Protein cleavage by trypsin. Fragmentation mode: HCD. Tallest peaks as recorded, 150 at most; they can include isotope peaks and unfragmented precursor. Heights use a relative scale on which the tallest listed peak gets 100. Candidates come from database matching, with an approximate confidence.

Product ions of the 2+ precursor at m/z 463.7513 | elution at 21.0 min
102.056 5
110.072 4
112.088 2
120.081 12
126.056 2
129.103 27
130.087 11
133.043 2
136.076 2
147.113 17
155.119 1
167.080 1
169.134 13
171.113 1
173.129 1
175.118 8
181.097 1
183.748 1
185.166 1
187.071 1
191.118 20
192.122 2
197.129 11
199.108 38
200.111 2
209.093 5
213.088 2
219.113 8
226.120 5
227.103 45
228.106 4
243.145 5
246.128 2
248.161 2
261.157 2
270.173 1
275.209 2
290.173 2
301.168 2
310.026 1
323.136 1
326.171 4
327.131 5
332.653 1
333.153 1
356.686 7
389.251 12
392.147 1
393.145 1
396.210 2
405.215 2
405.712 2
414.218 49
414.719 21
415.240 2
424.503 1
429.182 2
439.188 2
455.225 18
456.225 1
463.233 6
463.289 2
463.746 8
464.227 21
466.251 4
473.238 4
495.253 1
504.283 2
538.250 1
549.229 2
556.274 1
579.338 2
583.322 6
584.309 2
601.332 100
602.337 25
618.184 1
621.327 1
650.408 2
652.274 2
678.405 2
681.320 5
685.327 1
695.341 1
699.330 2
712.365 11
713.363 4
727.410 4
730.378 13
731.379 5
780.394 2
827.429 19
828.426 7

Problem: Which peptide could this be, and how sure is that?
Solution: VPEPDNKK
Conf.: confident

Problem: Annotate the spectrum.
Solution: imm. E = 102.056 | y1-H2O = 129.103 | y1-NH3 = 130.087 | y1 = 147.113 | a2 = 169.134 | b2 = 197.129 | internal PE-CO = 199.108 | internal PE-CO 13C = 200.111 | internal PE-H2O = 209.093 | internal PD = 213.088 | internal PE = 227.103 | internal PE 13C = 228.106 | internal NK = 243.145 | y2 = 275.209 | y5++ = 301.168 | b3 = 326.171 | internal PDN = 327.131 | y6-H2O++ = 356.686 | y3 = 389.251 | b4-H2O = 405.215 | y7-NH3++ = 405.712 | y7++ = 414.218 | y7++ 13C = 414.719 | internal PDNK = 455.225 | internal PDNK 13C = 456.225 | y4 = 504.283 | b5 = 538.250 | y5-H2O = 583.322 | y5-NH3 = 584.309 | y5 = 601.332 | y5 13C = 602.337 | internal PEPDNK = 681.320 | y6-H2O = 712.365 | y6-H2O 13C = 713.363 | y6 = 730.378 | y6 13C = 731.379 | b7 = 780.394 | y7 = 827.429 | y7 13C = 828.426

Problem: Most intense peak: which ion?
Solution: Assignment for m/z 601.332: y5, i.e. the last 5 residues (PDNKK), charge 1+.

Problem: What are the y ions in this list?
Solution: y1, y2, y3, y4, y5, y6 and y7.

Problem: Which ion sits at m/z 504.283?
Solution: m/z 504.283 is labelled y4, which refers to the last 4 residues (DNKK), charge 1+.